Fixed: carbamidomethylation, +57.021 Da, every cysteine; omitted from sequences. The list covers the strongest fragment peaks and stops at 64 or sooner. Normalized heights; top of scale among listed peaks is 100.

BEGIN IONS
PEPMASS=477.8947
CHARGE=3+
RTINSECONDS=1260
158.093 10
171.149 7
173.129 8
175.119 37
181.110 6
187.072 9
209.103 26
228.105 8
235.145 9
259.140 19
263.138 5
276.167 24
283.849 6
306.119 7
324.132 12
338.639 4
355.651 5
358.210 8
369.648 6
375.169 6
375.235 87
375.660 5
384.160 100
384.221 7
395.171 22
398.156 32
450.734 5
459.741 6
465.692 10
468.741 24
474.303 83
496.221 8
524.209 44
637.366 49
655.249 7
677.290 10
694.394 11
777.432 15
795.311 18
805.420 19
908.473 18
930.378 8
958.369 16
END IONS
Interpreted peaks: y3 = 375.235, y4 = 474.303, y5 = 637.366, b5 = 524.209, y1 = 175.119, b8++ = 398.156, b2 = 209.103, y2 = 276.167, b4 = 395.171, y2-NH3 = 259.140, b8 = 795.311, y8 = 908.473, b9 = 958.369, y7 = 777.432, b3 = 324.132, y6 = 694.394, y1-NH3 = 158.093, internal YV-CO = 235.145, internal AD = 187.072, a9 = 930.378, y3-NH3 = 358.210, b6 = 655.249, b3-H2O = 306.119, a2 = 181.110, b7++ = 369.648, internal YV = 263.138
Best candidate: HADAEMT[Dehydrated]GYVVTR (90%)
Modified residues: dehydration on T7
Elemental formula: C61H94N18O20S
Calculated mass: 1430.6612 Da
Precursor error: +0.7 ppm
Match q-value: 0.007
Protein's organism: Homo sapiens
Order not shown by the fragments: H1-A2

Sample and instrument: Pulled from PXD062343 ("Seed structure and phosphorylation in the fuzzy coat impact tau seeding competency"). The sample was prepared from Homo sapiens. Sample details: treatment: SAPK4 (MAPK13) kinase. The proteins underwent trypsin digestion. Recorded with HCD fragmentation (instrument: Orbitrap Exploris 480).